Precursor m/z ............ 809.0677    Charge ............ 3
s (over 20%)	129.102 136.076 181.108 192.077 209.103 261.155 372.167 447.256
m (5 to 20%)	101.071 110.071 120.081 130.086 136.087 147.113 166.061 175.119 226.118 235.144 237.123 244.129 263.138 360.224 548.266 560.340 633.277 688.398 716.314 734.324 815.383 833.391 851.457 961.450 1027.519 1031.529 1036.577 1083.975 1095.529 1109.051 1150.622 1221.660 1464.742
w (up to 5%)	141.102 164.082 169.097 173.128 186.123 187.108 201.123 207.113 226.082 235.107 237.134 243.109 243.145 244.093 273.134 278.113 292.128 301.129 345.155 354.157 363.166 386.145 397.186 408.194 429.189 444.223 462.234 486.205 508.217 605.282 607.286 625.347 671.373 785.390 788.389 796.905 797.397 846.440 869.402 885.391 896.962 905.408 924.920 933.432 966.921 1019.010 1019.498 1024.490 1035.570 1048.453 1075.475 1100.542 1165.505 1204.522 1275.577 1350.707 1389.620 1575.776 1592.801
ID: AHYGGFTVQNEANK(+57.02)YQISVNK
Assignment confidence: good, 90%
Other contenders: -
Modifications: carbamidomethylation on K14 | Explained intensity: 74% | Bonds covered: 20 of 20 | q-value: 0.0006 | Source protein: Fibrinogen beta chain (FGB, P02675) | Position in protein: 354-374 | Protein's organism: Homo sapiens | Neutral mass: 2424.181 Da | Order taken from the database: none
Matched peaks: b(2) 209.103, y(2) 261.155, y(4) 447.256, b(3) 372.167, imm(Y) 136.076, y(1)-H2O 129.102, a(2) 181.108, imm(H) 110.071, y(7) 851.457, y(1) 147.113, y(19) 2+ 1109.051, y(10) 1221.660, imm(F) 120.081, b(8) 833.391, b(7) 734.324, y(5) 560.340, y(9) 1150.622, y(1)-NH3 130.086, y(18) 2+ 1027.519, y(3) 360.224, y(2)-NH3 244.129, y(6) 688.398, b(7)-H2O 716.314, y(12) 1464.742, imm(Q) 101.071, b(8)-H2O 815.383, b(9) 961.450, y(8) 1036.577, b(6) 633.277, int. NE 244.093, y(13) 1592.801, b(16) 2+ 933.432, y(20) 3+ 785.390, y(13)-NH3 1575.776, b(3)-H2O 354.157, int. YGG 278.113, y(11) 1350.707, y(19)-NH3 2+ 1100.542, y(13)-NH3 2+ 788.389, b(15) 2+ 869.402, int. HY 301.129, int. SV 187.108, int. SV-H2O 169.097, y(2)-H2O 243.145, y(6)-NH3 671.373, int. GGFT 363.166, int. TV 201.123, int. QN 243.109, int. NE-H2O 226.082, b(12) 1275.577, b(16)-NH3 2+ 924.920, int. HY-CO 273.134, y(13) 2+ 796.905, int. YQ 292.128, a(6) 605.282, y(18)-NH3 2+ 1019.010, b(4) 429.189, b(13) 1389.620, y(14) 2+ 846.440, b(8)-H2O 2+ 408.194, b(5) 486.205, y(15) 2+ 896.962, int. TV-CO 173.128, b(18)-H2O 2+ 1024.490

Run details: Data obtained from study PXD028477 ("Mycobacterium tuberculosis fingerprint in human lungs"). The study's record names Homo sapiens and Mycobacterium tuberculosis H37Rv. The digestion used trypsin. The instrument was Q Exactive HF-X.